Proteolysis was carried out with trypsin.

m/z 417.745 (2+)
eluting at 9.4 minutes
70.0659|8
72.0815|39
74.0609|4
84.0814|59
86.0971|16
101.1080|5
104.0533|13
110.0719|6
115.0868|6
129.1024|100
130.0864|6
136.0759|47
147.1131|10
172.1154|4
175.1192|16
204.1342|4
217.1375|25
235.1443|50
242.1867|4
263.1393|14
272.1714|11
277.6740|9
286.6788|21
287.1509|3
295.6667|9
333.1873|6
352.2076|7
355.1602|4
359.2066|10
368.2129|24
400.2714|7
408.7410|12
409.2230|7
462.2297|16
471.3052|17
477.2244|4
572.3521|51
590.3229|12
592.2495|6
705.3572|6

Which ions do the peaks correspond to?
175.1192 (y1 +R), 272.1714 (y2 +P), 400.2714 (y3 +K), 471.3052 (y4 +A), 572.3521 (y5 +T), 286.6788 (y5++), 368.2129 (y6++ +Y), 263.1393 (b2 +VY), 277.6740 (y5-H2O++), 359.2066 (y6-H2O++), 235.1443 (a2), 408.7410 (precursor-H2O++), 70.0659 (imm(P)), 72.0815 (imm(V)), 74.0609 (imm(T)), 84.0814 (imm(K-NH3)), 101.1080 (imm(K)), 136.0759 (imm(Y))

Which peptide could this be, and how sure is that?
VYTAKPR, probability 99%

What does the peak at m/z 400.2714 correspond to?
The ion y3 accounts for m/z 400.2714: the last 3 residues (KPR), charge 1+.

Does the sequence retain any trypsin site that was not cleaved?
No site was missed.

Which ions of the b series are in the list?
b2.